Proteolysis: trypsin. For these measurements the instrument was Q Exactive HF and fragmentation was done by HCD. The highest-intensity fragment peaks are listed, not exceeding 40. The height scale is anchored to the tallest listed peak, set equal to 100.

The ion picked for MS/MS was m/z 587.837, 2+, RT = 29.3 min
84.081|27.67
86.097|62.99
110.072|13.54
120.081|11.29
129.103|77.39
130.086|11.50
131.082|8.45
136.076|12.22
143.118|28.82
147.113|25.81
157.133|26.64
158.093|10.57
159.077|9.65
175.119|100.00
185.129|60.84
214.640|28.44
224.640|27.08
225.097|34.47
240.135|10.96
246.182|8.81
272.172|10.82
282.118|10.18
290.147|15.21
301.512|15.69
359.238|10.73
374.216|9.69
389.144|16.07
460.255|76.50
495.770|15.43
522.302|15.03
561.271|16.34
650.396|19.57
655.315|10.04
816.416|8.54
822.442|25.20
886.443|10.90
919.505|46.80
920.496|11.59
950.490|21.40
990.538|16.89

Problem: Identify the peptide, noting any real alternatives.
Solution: IAAPGDKYLAR
Conf.: very strong
Other candidates: n/a

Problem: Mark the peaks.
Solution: 175.119 y(1) +R; 359.238 y(3) +LA; 522.302 y(4) +Y; 650.396 y(5) +K; 822.442 y(7) +GD; 919.505 y(8) +P; 460.255 y(8)++; 990.538 y(9) +A; 495.770 y(9)++; 185.129 b(2) +IA; 816.416 b(8); 158.093 y(1)-NH3; 374.216 y(6)-H2O++; 157.133 a(2); 240.135 internal-AAP; 84.081 immonium K-NH3; 86.097 immonium L/I; 136.076 immonium Y

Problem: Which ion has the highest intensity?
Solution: You are looking at y(1) at m/z 175.119, which corresponds to the last residue (R), charge 1+.

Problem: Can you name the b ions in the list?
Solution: b2 and b8.